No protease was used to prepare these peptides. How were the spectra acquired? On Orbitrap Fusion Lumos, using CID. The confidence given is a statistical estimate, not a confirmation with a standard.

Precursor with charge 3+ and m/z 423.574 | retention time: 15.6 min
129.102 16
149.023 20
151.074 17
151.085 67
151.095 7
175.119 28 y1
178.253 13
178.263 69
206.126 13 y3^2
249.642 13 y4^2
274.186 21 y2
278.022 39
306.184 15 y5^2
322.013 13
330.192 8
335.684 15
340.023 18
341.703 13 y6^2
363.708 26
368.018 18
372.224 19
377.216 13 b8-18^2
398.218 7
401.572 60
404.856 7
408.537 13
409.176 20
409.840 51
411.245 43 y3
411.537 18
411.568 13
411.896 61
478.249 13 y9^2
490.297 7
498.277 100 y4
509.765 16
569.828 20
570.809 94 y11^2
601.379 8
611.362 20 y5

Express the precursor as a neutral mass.
1267.700 Da, calculated as (m/z − 1.00728) × 3.

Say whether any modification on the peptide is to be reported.
No, none to report.

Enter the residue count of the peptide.
12 residues in total.

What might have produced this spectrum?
{"KGKEGSALSHVR": "confident, 99%"}

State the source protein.
Protein LSM12 (LSM12, Q3MHD2), residues 152 to 163.